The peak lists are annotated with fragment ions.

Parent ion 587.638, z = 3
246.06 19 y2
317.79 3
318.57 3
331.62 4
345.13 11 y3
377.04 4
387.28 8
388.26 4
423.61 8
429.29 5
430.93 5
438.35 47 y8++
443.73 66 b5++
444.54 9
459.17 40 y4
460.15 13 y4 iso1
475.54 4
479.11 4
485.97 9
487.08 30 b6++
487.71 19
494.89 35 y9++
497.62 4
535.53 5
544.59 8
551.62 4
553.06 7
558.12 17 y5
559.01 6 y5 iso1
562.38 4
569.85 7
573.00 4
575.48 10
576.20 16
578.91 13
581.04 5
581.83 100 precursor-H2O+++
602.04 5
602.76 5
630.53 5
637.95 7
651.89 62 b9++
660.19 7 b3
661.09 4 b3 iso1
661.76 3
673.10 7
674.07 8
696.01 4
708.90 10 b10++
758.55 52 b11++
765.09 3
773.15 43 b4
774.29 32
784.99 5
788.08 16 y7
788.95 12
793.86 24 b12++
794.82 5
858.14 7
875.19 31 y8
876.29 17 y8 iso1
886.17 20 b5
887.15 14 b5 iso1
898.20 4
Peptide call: (+229.16)-WEDILSDDVNVAR, near certain, 99%
Explained intensity: 70%; Backbone bonds with an ion: 9 of 12; Protein: Cartilage acidic protein 1 (Crtac1, Q8R555); Residues: 158-170; Observed mass: 1759.892 Da; Residues the ladder does not order: W1-D3

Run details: organism=Mus musculus. Proteins were cut into peptides with trypsin. Which fragmentation method? CID. Fragment masses are of low resolution, good to about 0.5 m/z.